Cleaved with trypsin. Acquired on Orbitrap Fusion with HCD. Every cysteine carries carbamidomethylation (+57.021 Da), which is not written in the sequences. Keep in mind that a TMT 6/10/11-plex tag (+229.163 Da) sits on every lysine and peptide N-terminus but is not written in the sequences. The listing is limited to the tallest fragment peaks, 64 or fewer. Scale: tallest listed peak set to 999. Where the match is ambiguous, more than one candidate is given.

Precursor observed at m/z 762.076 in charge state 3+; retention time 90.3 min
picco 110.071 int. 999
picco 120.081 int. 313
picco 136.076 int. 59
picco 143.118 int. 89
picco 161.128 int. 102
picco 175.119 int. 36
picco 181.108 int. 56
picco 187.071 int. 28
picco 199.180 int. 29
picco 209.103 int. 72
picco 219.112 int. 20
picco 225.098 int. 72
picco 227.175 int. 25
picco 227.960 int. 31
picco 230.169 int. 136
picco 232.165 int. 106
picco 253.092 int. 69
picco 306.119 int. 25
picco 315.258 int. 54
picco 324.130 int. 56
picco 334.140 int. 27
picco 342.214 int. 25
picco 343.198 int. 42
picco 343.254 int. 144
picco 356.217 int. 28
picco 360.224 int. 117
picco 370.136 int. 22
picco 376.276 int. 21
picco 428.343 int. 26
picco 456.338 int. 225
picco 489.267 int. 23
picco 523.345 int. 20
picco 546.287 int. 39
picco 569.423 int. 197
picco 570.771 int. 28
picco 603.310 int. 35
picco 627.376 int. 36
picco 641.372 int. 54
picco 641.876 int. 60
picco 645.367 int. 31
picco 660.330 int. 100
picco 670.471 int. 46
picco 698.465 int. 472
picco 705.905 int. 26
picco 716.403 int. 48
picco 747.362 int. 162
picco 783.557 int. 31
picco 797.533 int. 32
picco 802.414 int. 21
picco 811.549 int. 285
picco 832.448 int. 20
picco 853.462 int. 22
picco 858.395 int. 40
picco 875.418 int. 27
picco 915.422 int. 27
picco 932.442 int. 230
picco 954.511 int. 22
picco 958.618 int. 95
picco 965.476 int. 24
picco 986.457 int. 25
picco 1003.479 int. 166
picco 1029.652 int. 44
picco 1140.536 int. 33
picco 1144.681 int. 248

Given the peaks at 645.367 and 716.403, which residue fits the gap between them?
A residue mass of 71.037, that of alanine (A), matches the observed gap of 71.036.

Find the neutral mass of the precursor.
It is 2283.206 Da, since (m/z − 1.00728) × 3 gives that value.

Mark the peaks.
y(1) +R 175.12
y(6) 645.37
y(7) +A 716.40
y(8) +H 853.46
y(9) +T 954.51
y(16)^2 858.40
b(1) +I 343.25
b(2) +I 456.34
b(3) +I 569.42
b(5) +LD 797.53
y(3)-NH3 342.21
a(1) 315.26
a(2) 428.34
immonium H 110.07
tag ion 230.17

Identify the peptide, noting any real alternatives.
{"IIILDEADSMTHAAQSALR": "99%"}

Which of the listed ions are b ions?
b1, b2, b3 and b5.

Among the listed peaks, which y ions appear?
y1, y6, y7, y8, y9 and y16.

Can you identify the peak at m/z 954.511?
The annotation at m/z 954.511 is y(9), which stands for the last 9 residues (THAAQSALR), charge 1+.

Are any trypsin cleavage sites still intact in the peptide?
No site was missed.